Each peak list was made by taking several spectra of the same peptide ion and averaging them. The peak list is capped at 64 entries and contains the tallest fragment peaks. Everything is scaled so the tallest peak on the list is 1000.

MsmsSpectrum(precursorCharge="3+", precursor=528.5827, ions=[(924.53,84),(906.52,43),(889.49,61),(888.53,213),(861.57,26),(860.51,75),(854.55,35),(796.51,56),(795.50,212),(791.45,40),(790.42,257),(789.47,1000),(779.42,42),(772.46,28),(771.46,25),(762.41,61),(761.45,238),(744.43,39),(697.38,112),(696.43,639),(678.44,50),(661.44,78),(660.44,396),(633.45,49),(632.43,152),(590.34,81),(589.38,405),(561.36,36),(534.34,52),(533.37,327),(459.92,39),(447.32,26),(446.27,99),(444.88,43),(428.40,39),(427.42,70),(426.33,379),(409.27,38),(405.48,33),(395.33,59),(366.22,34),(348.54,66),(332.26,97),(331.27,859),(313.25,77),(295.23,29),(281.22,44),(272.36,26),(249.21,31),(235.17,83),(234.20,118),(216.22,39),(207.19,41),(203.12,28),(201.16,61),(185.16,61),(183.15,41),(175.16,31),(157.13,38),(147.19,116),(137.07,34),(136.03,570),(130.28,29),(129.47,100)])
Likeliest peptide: RPGDYAEVYSDPSK - confident, 99%
Calculated monoisotopic mass: 1582.7264 Da | Matched intensity: 84% | Bond coverage: 10 of 13 | Order not fixed by the main ion series: R1-D4
Identified fragments: 136.03 [immonium Y], 147.19 [y1], 216.22 [y2-H2O], 234.20 [y2], 295.23 [b5++], 313.25 [y3-H2O], 331.27 [y3], 395.33 [b7++], 409.27 [b4-NH3], 426.33 [b4], 427.42 [b4 isotope], 444.88 [b8++], 446.27 [y4], 447.32 [y4 isotope], 533.37 [y5], 534.34 [y5 isotope], 589.38 [b5], 590.34 [b5 isotope], 632.43 [a6], 660.44 [b6], 661.44 [b6 isotope], 678.44 [y6-H2O], 696.43 [y6], 697.38 [y6 isotope], 761.45 [a7], 771.46 [b7-H2O], 772.46 [b7-NH3], 789.47 [b7], 790.42 [b7 isotope], 795.50 [y7], 796.51 [y7 isotope], 888.53 [b8], 889.49 [b8 isotope], 906.52 [y8-H2O], 924.53 [y8]

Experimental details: The sample material stems from Zea mays. Fragmentation was carried out by HCD. Fragment tolerance: 0.5 m/z.